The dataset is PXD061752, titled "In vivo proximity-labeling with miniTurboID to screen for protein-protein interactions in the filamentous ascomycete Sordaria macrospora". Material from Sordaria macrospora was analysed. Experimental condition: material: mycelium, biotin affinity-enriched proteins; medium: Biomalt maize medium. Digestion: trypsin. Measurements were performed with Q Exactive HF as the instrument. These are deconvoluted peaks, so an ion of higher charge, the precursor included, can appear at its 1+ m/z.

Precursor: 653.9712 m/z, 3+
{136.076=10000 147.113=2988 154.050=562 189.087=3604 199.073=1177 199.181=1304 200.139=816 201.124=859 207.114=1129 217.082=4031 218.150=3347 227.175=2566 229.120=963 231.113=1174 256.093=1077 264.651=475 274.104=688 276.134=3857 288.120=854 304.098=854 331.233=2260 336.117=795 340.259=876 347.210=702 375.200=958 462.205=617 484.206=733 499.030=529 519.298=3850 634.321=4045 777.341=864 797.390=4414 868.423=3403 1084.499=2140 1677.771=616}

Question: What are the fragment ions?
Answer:
147.113 → y1 +K
218.150 → y2 +A
331.233 → y3 +I
519.298 → y5 +GM
634.321 → y6 +D
797.390 → y7 +Y
868.423 → y8 +A
1084.499 → y10 +SE
276.134 → b3 +AGF
375.200 → b4 +V
777.341 → b8
200.139 → y2-H2O
201.124 → y2-NH3
347.210 → a4
189.087 → DT-CO internal
199.073 → DT-H2O internal
217.082 → DT internal
229.120 → VE internal
256.093 → GDT-H2O internal
274.104 → GDT internal
288.120 → SEA internal
304.098 → DGM internal
336.117 → YDG internal
136.076 → imm Y

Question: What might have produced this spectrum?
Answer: AGFVEGDTVSEAYDGMIAK
How sure: almost certain